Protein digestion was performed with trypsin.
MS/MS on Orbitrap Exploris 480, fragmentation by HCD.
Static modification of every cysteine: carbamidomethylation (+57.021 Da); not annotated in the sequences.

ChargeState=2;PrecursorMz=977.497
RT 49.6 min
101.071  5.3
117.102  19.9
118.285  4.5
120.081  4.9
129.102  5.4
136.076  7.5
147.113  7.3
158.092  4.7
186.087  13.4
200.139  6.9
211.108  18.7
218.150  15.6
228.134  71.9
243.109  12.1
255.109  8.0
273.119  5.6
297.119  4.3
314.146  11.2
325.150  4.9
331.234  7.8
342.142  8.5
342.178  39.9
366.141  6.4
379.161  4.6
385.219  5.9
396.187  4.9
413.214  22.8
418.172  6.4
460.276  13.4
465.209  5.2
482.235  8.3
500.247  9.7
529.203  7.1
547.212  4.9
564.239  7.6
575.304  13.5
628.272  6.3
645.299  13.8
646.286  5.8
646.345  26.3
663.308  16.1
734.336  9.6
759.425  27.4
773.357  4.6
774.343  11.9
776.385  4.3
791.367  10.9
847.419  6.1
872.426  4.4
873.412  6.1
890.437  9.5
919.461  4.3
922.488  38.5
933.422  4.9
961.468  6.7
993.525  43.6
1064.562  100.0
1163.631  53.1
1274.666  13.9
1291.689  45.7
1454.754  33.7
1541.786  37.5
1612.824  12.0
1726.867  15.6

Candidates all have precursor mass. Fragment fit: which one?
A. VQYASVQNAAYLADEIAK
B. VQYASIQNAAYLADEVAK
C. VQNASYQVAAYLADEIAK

Answer: C

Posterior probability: 99%
Explained peaks:
y1 147.113
y2 218.150
y3 331.234
y4 460.276
y5 575.304
y6 646.345
y7 759.425
y8 922.488
y9 993.525
y10 1064.562
y11 1163.631
y12 1291.689
y13 1454.754
y14 1541.786
y15 1612.824
y16 1726.867
b2 228.134
b3 342.178
b4 413.214
b5 500.247
b6 663.308
b7 791.367
b8 890.437
b9 961.468
y1-H2O 129.102
y12-NH3 1274.666
y17-NH3++ 919.461
b2-NH3 211.108
b3-NH3 325.150
b4-NH3 396.187
b5-H2O 482.235
b6-H2O 645.299
b6-NH3 646.286
b7-H2O 773.357
b7-NH3 774.343
b8-H2O 872.426
b8-NH3 873.412
a2 200.139
a4 385.219
internal NA-CO 158.092
internal NA 186.087
internal QN 243.109
internal NAS-H2O 255.109
internal NAS 273.119
internal QNA 314.146
internal SYQ 379.161
immonium Q 101.071
immonium Y 136.076